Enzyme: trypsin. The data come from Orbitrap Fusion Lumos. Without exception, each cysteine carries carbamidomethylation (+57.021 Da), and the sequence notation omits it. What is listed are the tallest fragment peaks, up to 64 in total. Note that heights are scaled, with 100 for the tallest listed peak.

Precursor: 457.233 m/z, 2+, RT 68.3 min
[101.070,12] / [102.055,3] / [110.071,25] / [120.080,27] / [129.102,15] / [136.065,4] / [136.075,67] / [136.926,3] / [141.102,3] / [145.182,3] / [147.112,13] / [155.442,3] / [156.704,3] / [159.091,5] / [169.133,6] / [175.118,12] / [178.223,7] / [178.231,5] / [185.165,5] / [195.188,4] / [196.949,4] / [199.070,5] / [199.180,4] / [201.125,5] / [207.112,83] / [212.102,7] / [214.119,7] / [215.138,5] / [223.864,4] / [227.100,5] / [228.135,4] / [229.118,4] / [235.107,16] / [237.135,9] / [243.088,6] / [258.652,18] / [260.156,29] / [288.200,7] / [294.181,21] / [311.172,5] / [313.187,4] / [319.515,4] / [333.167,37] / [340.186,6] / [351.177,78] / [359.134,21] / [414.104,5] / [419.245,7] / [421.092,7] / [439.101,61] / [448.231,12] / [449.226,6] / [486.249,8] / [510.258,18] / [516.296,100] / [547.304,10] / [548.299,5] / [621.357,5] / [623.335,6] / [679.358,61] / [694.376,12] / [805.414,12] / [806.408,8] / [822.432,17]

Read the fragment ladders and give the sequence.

For the precursor at m/z 457.233 in charge state 2+, the neutral mass is 912.451 Da.

y-ion series, C-terminus onward, starting at 19.018 (water plus a proton):
y1 175.118: +156.100 = R
y2 288.200: +113.082 = L/I
y3 419.245: +131.045 = M
y4 516.296: +97.051 = P
y5 679.358: +163.062 = Y
How far from the last y ion to MH+? 234.10 = maybe A + Y, or F + S, or H + P; order not shown

These steps get as far as [gap 234.10]YPMLR, leaving the gaps open. Mass does not tell L from I, so L stands for either.

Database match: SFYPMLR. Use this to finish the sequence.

SF weighs 234.100, for the gap of 234.10.
Calculated mass 912.453 Da; observed 912.451 Da.

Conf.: fairly high
Annotation: 175.118 y1 +R | 288.200 y2 +L | 419.245 y3 +M | 516.296 y4 +P | 258.652 y4²⁺ | 679.358 y5 +Y | 340.186 y5²⁺ | 235.107 b2 +SF | 207.112 a2 | 448.231 prec-H2O²⁺ | 120.080 immonium F | 136.075 immonium Y
Probable second peptide in the scan: HVNPVQALSEFK/3 at m/z 456.91, with 147.112 y1 | 237.135 b2 | 294.181 y2 | 351.177 b3 | 510.258 y4 | 623.335 y5 | 694.376 y6 | 822.432 y7